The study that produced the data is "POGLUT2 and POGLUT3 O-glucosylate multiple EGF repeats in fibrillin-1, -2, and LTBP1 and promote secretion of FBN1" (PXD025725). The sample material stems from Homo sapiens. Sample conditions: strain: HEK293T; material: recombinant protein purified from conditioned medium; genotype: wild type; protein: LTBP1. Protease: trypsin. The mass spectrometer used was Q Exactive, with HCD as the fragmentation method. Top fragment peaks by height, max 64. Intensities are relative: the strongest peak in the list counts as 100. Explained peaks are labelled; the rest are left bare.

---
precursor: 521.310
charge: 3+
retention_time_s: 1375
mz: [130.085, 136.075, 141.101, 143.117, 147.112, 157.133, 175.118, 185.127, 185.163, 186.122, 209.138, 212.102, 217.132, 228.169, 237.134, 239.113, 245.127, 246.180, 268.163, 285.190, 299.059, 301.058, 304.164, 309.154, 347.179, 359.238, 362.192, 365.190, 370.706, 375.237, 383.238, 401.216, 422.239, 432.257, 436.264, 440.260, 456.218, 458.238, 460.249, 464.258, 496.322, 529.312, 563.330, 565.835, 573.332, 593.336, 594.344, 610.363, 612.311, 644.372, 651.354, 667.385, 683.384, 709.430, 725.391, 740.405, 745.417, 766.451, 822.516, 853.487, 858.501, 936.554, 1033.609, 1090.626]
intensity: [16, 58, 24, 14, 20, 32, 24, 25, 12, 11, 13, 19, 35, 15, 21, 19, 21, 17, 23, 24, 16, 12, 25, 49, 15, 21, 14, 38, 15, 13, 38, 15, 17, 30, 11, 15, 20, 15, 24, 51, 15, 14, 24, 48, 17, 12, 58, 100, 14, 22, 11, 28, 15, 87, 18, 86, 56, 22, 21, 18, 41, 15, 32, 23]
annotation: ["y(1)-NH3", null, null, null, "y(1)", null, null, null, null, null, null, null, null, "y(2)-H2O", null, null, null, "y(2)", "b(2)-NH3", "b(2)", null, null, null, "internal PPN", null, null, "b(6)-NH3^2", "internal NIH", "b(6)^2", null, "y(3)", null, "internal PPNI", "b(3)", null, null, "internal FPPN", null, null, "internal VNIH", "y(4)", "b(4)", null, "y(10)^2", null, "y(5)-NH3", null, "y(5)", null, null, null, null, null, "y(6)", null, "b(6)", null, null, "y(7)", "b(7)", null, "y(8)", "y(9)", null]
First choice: (+57.02)-VKFPPNIVNIHVK (weak, 50%); alternatively VK(+57.02)FPPNIVNIHVK (very weak, 25%)
Same sequence; the site is what is uncertain.
Measured neutral mass: 1560.908 Da